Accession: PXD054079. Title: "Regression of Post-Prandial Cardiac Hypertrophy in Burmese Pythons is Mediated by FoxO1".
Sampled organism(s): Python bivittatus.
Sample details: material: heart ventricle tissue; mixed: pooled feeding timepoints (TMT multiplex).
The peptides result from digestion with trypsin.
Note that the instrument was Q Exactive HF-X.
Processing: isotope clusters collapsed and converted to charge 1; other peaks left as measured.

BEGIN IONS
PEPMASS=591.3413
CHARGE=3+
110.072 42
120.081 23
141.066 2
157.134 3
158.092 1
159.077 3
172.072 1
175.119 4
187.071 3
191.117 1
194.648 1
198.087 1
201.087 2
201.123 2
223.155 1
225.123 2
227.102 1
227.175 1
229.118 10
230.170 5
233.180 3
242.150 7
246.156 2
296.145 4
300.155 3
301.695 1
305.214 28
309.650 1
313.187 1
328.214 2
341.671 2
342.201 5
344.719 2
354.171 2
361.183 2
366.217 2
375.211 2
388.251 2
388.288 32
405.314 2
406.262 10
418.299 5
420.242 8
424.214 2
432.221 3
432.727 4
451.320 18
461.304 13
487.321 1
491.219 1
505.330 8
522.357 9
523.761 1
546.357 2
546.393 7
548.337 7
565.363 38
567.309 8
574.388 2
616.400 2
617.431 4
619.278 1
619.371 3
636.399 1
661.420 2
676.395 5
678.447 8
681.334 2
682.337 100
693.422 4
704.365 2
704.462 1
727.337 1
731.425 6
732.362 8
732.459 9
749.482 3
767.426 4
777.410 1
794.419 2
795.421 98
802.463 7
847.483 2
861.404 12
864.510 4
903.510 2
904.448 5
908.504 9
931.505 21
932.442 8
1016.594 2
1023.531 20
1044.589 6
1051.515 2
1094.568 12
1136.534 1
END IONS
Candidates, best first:
1) (+304.21)-DFDLLDALK(+304.21)N, probability 99%
PTMs: a TMTpro tag on the N-terminus and a TMTpro tag on K9 | Error: +0.4 ppm | Intensity explained: 57% | Bonds covered: 8 of 9 | Protein: Kininogen-1-like (LOC112542793, A0A9F5JC41) | Residues: 427-436 | Organism: Python bivittatus | Order not shown by the fragments: K9-N10
Annotation:
| m/z | ion |
|---|---|
| 565.36 | y2 |
| 678.45 | y3 |
| 749.48 | y4 |
| 864.51 | y5 |
| 420.24 | b1 |
| 567.31 | b2 |
| 682.34 | b3 |
| 795.42 | b4 |
| 908.50 | b5 |
| 1023.53 | b6 |
| 1094.57 | b7 |
| 548.34 | y2-17 |
| 661.42 | y3-17 |
| 732.46 | y4-17 |
| 847.48 | y5-17 |
| 777.41 | b4-18 |
| 767.43 | a4 |
| 159.08 | int DA-28 |
| 187.07 | int DA |
| 201.12 | int DL-28 |
| 227.18 | int LL |
| 229.12 | int DL |
| 300.16 | int LDA |
| 342.20 | int DLL |
| 546.39 | int LK(+304.21) |
| 617.43 | int ALK(+304.21) |
| 120.08 | immonium F |
| 305.21 | whole tag |